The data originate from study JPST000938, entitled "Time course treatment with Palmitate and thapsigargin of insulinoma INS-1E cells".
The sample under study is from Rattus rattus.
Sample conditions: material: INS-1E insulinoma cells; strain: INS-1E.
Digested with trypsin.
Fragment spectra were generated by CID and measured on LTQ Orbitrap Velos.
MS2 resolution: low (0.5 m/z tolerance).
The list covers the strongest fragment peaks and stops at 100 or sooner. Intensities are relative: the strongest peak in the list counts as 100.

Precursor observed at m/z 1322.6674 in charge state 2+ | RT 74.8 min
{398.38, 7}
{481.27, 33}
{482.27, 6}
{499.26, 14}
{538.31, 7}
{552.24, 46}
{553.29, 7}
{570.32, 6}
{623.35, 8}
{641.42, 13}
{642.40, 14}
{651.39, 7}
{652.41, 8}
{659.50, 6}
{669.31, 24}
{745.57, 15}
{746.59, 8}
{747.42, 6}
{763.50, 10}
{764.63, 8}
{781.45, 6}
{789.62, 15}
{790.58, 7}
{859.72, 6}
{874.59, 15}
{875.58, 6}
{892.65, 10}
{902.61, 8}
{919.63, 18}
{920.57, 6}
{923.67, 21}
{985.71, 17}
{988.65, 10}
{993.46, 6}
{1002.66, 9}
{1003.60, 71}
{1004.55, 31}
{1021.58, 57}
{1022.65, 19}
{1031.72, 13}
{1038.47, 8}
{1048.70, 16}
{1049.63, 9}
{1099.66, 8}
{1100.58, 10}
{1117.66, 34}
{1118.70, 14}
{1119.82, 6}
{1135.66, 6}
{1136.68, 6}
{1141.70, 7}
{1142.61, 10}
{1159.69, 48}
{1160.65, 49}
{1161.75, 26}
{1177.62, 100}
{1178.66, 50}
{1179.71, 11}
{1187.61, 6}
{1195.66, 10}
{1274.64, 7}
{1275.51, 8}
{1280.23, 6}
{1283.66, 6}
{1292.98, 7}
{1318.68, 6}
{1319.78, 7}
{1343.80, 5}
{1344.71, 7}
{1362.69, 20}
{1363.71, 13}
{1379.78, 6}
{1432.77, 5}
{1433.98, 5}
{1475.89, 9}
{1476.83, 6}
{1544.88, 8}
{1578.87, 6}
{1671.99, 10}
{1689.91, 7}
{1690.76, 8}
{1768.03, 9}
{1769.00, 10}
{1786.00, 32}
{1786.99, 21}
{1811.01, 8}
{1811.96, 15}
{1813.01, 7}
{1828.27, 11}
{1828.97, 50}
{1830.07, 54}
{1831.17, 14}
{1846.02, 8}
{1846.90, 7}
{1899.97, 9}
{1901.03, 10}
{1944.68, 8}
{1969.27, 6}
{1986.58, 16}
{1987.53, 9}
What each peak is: 659.50 (y5), 919.63 (y7 +LF), 1048.70 (y8 +E), 1177.62 (y9 +E), 1379.78 (y11 +SD), 1846.02 (y15), 923.67 (y15^2), 1002.66 (y17^2 +SA), 1159.69 (y21^2), 398.38 (b5), 499.26 (b6 +T), 570.32 (b7 +A), 641.42 (b8 +A), 642.40 (y5-17), 789.62 (y6-17), 902.61 (y7-17), 1031.72 (y8-17), 1160.65 (y9-17), 1274.64 (y10-18), 1362.69 (y11-17), 1475.89 (y12-17), 1828.97 (y15-17), 1899.97 (y16-17), 481.27 (b6-18), 552.24 (b7-18), 623.35 (b8-18), 781.45 (b10-18), 1135.66 (b13-17), 1578.87 (b17-18), 1811.01 (a19), 482.27 (b6-18 13C), 553.29 (b7-18 13C), 790.58 (y6-17 13C), 920.57 (y7 13C), 1049.63 (y8 13C), 1161.75 (y9-17 13C), 1178.66 (y9 13C), 1363.71 (y11-17 13C), 1476.83 (y12-17 13C), 1830.07 (y15-17 13C), 1846.90 (y15 13C), 1901.03 (y16-17 13C)
Interpretation: (ac)-AAAAATAASAPQQLSDEELFSQLRR
Certainty: very strong
PTMs: acetylation on the N-terminus
Calculated monoisotopic mass: 2643.3253 Da
Precursor mass error: -1.9 ppm
Explained intensity: 52%
Bonds covered: 11 of 24
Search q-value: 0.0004
Observed mass: 2643.320 Da
Order taken from the database: A1-A4, S9-A10, P11-L14, S15-D16, L19-F20, S21-R25